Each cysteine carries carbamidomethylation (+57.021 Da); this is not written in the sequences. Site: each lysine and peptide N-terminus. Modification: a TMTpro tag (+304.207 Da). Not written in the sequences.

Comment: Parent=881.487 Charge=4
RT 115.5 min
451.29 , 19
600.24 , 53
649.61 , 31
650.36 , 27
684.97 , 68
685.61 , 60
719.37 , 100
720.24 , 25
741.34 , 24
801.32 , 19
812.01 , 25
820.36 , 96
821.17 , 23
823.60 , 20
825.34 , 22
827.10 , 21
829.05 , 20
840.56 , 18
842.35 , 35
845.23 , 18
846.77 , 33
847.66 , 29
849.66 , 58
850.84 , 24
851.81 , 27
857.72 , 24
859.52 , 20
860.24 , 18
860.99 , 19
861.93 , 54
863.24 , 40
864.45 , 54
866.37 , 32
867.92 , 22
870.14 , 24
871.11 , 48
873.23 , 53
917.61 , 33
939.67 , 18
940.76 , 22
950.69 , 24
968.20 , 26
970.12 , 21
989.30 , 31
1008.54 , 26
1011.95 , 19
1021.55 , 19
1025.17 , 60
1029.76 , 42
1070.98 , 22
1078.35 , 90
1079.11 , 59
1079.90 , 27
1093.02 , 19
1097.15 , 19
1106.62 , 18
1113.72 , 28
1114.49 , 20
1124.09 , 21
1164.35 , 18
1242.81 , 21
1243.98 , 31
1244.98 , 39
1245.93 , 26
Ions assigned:
ion	m/z
y1	451.29
y3	649.61
y8	1106.62
y17²⁺	1021.55
y18²⁺	1078.35
b5	939.67
b15²⁺	950.69
b14-H3PO4²⁺	866.37
y19²⁺ or a7	1113.72
Plausible peptides:
1. ILLS(ph)QTTGVAIPLHASSLDDVSLASTPK	outside chance
2. ILLSQTT(ph)GVAIPLHASSLDDVSLASTPK	outside chance
3. FTTSITFSSHRHSKCISNSSVVK	outside chance
4. ILLSQT(ph)TGVAIPLHASSLDDVSLASTPK	outside chance
Observed mass: 3521.919 Da

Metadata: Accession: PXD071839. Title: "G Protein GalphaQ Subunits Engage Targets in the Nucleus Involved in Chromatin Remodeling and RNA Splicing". Sample origin: Homo sapiens. Conditions of this sample: strain: HEK293A; material: cells; extract: streptavidin pulldown of biotinylated proteins; multiplexed conditions: Galphaq(Q209L)-TurboID, Galphaq(wild type)-TurboID, TurboID-CaaX control. Digestion was done with trypsin. Instrument: Orbitrap Fusion, CID. Fragment m/z values are accurate only to about 0.5.